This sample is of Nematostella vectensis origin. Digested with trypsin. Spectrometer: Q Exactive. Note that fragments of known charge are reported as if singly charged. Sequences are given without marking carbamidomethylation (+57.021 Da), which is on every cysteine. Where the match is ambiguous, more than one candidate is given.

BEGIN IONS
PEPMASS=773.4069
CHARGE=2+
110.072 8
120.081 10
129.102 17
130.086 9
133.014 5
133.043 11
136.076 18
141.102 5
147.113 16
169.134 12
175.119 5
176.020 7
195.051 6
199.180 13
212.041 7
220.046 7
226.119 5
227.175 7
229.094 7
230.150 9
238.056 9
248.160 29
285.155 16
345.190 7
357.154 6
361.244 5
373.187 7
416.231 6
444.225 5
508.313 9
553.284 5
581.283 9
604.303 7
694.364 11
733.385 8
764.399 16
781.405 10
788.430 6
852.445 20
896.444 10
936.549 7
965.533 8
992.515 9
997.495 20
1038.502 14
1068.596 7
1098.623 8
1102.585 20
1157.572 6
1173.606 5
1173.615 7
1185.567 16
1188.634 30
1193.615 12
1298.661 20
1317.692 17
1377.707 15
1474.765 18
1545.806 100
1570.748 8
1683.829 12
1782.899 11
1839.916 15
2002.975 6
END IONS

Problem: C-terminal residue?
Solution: The residue is lysine (K).

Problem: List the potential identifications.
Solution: APGFAHLAGTDFITK
How sure: 99%

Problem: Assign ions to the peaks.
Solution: imm. H at 110.072, imm. F at 120.081, y1-H2O at 129.102, y1-NH3 at 130.086, a2 at 141.102, y1 at 147.113, b3 at 226.119, y2-H2O at 230.150, y2 at 248.160, a4 at 345.190, y3 at 361.244, b4 at 373.187, a5 at 416.231, b5 at 444.225, y4 at 508.313, a6 at 553.284, b6 at 581.283, b7 at 694.364, precursor-H2O^2+ at 764.399, y7 at 781.405, y8 at 852.445, y9 at 965.533, b11 at 1038.502, y10 at 1102.585, a12 at 1157.572, y11 at 1173.615, b12 at 1185.567, b13 at 1298.661, y13 at 1377.707, y14 at 1474.765, precursor at 1545.806

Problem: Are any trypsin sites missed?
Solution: No.

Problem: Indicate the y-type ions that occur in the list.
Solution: y1, y2, y3, y4, y7, y8, y9, y10, y11, y13 and y14.